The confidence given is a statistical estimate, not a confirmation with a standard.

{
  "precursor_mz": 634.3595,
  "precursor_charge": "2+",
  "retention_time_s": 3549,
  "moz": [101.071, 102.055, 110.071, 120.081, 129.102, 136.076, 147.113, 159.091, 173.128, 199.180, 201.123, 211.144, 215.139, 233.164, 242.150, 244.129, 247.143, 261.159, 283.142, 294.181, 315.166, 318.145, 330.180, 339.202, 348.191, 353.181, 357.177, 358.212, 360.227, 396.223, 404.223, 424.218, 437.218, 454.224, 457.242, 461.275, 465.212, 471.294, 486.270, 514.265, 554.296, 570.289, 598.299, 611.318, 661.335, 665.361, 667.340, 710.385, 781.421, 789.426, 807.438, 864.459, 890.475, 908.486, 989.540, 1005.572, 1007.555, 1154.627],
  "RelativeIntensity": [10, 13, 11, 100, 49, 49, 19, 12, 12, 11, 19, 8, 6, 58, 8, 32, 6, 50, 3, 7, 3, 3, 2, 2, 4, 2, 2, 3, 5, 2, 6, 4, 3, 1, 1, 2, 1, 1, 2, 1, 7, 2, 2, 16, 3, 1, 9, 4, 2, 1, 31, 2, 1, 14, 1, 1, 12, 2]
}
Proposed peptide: IFVTPVGPYFK
Probability correct: 0.99
Molecular formula: C65H94N12O14
Calculated monoisotopic mass: 1266.7012 Da
Precursor error: +2.5 ppm
Bond coverage: 10 of 10
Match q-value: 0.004
Precursor neutral mass: 1266.704 Da
Residues the ladder does not order: none
Ions assigned: 120.081 (immonium F), 233.164 (a2), 261.159 (b2), 129.102 (y1-H2O), 136.076 (immonium Y), 807.438 (y7), 147.113 (y1), 201.123 (VT internal), 611.318 (y5), 908.486 (y8), 1007.555 (y9), 173.128 (VT-CO internal), 554.296 (y4), 294.181 (y2), 404.223 (y7++), 247.143 (FV internal), 360.227 (b3), 348.191 (FVT internal), 710.385 (y6), 318.145 (GPY internal), 661.335 (PVGPYF internal), 1154.627 (y10), 461.275 (b4), 330.180 (FVT-H2O internal), 465.212 (GPYF internal), 890.475 (y8-H2O), 457.242 (y3), 514.265 (PVGPY internal), 989.540 (y9-H2O)

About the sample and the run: Peptides were produced with trypsin as the protease. The peptides were measured on Q Exactive HF.